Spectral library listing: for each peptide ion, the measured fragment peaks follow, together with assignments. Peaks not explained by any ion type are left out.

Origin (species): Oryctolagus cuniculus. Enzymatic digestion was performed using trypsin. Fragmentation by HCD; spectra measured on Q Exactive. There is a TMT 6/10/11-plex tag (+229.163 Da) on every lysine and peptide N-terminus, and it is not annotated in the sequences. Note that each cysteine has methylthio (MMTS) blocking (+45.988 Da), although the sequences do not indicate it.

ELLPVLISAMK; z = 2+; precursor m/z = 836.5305
169.133  9% internal PV-CO
197.128  15% internal PV
211.145  4% internal LP
230.170  56% cleaved tag
310.213  18% internal LPV
331.217  17% a1+
359.213  79% b1+
376.275  24% y1+
444.302  26% a2+
472.297  100% b2+
507.316  14% y2+
557.384  18% a3+
578.352  11% y3+
585.381  70% b3+
665.386  41% y4+
682.434  5% b4+
753.503  6% a5+
778.466  22% y5+
781.500  15% b5+
891.550  12% y6+
894.586  13% b6+
990.622  4% y7+
1007.669  8% b7+
1087.674  58% y8+
1200.764  5% y9+
Confidence in the match: 0.99

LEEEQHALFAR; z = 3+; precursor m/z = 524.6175
101.071  11% imm(Q)
102.055  18% imm(E)
110.071  100% imm(H)
112.087  2% imm(R-NH3)
120.081  14% imm(F)
157.134  5% internal AL-CO
158.092  10% y1-NH3+
175.119  20% y1+
181.108  3% internal HA-CO
185.129  3% internal AL
209.103  10% internal HA
219.113  5% internal FA
229.129  6% y2-NH3+
230.170  18% cleaved tag
246.156  3% y2+
315.259  5% a1+
343.254  10% b1+
357.705  3% y6++
376.198  5% y3-NH3+
393.224  6% y3+
472.296  14% b2+
498.252  5% b6++
506.308  19% y4+
573.346  5% a3+
577.344  32% y5+
601.338  19% b3+
702.387  9% a4+
714.402  14% y6+
730.382  21% b4+
830.443  9% a5+
858.436  14% b5+
Confidence in the match: 0.99

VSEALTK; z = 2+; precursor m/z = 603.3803
217.082  3% internal SE
230.170  100% cleaved tag
288.119  4% internal SEA
301.243  30% a1+
329.238  25% b1+
376.275  20% y1+
388.275  3% a2+
416.271  9% b2+
477.324  20% y2+
517.319  6% a3+
545.313  22% b3+
588.353  2% a4+
590.407  14% y3+
594.374  4% precursor-H2O++
616.351  21% b4+
661.444  10% y4+
701.442  3% a5+
729.434  13% b5+
790.486  2% y5+
830.481  5% b6+
877.520  21% y6+
Confidence in the match: 0.99

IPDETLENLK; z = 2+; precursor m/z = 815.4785
213.087  7% internal PD
230.170  100% cleaved tag
315.259  39% a1+
342.129  4% internal PDE
343.254  33% b1+
376.275  17% y1+
443.176  5% internal PDET
489.359  6% y2+
555.332  8% b3+
556.261  2% internal PDETL
603.401  9% y3+
684.377  2% b4+
685.304  2% internal PDETLE
732.447  6% y4+
785.426  1% b5+
806.469  2% precursor-H2O++
845.529  2% y5+
928.573  2% y6-H2O+
946.573  3% y6+
1027.551  2% b7+
1075.611  4% y7+
1141.590  2% b8+
1190.644  2% y8+
1287.698  20% y9+
Confidence in the match: 0.99

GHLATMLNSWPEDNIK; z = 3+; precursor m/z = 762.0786
104.053  10% imm(M)
110.071  9% imm(H)
159.092  83% imm(W)
199.108  24% internal PE-CO
202.082  12% internal NS
227.102  16% internal PE
230.170  58% cleaved tag
269.171  13% b3++
287.191  10% b1+
304.690  34% b4++
342.129  15% internal PED
346.208  100% b5-H2O++
355.213  63% b5++
376.275  68% y1+
396.256  8% a2+
411.728  11% b6-H2O++
420.733  24% b6++
424.250  50% b2+
456.171  12% internal PEDN
472.766  12% y6++
477.275  7% b7++
489.360  14% y2+
537.335  29% b3+
568.808  11% b9-H2O++
603.402  33% y3+
608.373  27% b4+
681.421  7% a5+
691.406  8% b5-H2O+
709.416  28% b5+
718.428  29% y4+
822.446  11% b6-H2O+
830.450  6% y5-NH3+
840.461  33% b6+
847.470  18% y5+
927.496  7% y6-NH3+
944.524  82% y6+
1067.580  15% b8+
1136.602  7% b9-H2O+
Confidence in the match: 0.99